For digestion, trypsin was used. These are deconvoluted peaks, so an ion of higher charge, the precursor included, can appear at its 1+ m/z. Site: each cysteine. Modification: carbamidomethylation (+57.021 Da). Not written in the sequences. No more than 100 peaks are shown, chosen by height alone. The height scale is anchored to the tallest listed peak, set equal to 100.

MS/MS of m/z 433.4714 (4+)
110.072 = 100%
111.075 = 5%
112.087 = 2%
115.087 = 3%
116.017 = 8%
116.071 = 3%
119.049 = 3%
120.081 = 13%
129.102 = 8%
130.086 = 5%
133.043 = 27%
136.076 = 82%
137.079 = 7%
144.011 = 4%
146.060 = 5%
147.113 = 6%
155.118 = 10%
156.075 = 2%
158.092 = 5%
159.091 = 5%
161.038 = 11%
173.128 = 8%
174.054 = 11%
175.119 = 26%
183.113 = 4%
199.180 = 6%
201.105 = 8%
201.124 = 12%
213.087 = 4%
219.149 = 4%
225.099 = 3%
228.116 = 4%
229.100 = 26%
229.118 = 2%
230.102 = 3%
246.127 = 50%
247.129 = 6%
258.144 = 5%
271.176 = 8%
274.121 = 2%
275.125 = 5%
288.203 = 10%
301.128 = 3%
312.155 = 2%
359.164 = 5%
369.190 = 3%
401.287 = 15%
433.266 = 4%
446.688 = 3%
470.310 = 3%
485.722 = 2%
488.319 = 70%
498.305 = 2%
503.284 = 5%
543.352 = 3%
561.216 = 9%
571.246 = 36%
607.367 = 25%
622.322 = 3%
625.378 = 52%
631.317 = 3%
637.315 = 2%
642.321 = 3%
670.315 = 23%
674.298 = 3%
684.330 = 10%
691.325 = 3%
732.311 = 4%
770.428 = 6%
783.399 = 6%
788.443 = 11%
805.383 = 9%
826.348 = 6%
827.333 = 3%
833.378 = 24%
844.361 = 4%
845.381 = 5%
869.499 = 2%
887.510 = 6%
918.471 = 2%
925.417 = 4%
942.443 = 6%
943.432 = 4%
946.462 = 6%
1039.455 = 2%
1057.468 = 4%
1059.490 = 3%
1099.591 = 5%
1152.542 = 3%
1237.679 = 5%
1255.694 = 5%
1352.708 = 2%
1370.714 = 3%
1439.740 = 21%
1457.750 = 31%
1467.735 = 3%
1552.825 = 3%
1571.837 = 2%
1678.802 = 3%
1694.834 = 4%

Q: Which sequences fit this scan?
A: CLSDRPDVYHSLLR
Assignment confidence: 0.99

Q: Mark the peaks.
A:
  110.07 H immonium
  111.08 H immonium 13C
  112.09 R-NH3 immonium
  133.04 a1
  136.08 Y immonium
  137.08 Y immonium 13C
  158.09 y1-NH3
  173.13 int. LS-CO
  175.12 y1
  183.11 int. LS-H2O
  201.12 int. LS
  213.09 int. PD
  225.10 int. HS
  246.13 a2
  247.13 a2 13C
  271.18 y2-NH3
  274.12 b2
  288.20 y2
  301.13 int. YH
  312.16 int. PDV
  369.19 int. DRP
  401.29 y3
  470.31 y4-H2O
  488.32 y4
  607.37 y5-H2O
  625.38 y5
  770.43 y6-H2O
  788.44 y6
  826.35 b7-H2O
  827.33 b7-NH3
  844.36 b7
  869.50 y7-H2O
  887.51 y7
  925.42 b8-H2O
  943.43 b8
  1099.59 y9
  1237.68 y10-H2O
  1255.69 y10
  1352.71 y11-H2O
  1370.71 y11
  1439.74 y12-H2O
  1457.75 y12
  1552.83 y13-H2O

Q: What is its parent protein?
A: Baculoviral IAP repeat-containing protein 6 isoform X1 (LOC118275459, A0A9R0DQ71, Spodoptera frugiperda), residues 1362 to 1375; it is shared, with other genes numbering 1.

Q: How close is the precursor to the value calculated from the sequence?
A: Against the calculated m/z of 433.4715, the error is -0.3 ppm.

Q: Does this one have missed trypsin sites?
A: There are none.

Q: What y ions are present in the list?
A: y1, y2, y3, y4, y5, y6, y7, y9, y10, y11 and y12.